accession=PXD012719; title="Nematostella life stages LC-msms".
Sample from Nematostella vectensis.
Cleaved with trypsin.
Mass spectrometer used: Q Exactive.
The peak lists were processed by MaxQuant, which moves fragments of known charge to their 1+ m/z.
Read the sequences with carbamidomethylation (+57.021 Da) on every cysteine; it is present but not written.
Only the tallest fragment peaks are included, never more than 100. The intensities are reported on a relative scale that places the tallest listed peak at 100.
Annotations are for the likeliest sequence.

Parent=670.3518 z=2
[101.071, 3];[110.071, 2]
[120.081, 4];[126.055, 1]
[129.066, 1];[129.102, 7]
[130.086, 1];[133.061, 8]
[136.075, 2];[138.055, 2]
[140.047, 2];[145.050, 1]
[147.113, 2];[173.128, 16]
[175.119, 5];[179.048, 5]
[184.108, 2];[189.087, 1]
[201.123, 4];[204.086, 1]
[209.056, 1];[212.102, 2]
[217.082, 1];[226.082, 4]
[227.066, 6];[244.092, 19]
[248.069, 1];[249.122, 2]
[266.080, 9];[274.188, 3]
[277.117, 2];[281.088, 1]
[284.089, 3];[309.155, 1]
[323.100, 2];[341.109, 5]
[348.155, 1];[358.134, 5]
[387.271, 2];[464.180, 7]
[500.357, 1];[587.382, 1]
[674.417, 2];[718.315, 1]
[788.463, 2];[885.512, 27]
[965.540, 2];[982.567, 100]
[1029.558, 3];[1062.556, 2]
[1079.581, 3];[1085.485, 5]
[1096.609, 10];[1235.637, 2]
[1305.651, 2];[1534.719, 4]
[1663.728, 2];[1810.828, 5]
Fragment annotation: 175.12: y1; 274.19: y2; 387.27: y3; 500.36: y4; 587.38: y5; 674.42: y6; 788.46: y7; 885.51: y8; 982.57: y9; 1096.61: y10; 244.09: b2; 358.13: b3; 965.54: y9-NH3; 1079.58: y10-NH3; 226.08: b2-H2O; 227.07: b2-NH3; 341.11: b3-NH3; 173.13: int(SL-CO); 184.11: int(NP-CO); 201.12: int(SL); 212.10: int(NP); 309.16: int(NPP); 101.07: immonium Q
Candidate: DQNPPNSSLIVR
Est. probability: 0.99
Modified residues: none
Calculated monoisotopic mass: 1338.6892 Da
Bond coverage: 10 of 11
Protein match: Serine/arginine-rich splicing factor 2 (NEMVEDRAFT_v1g244349, A7SCR4)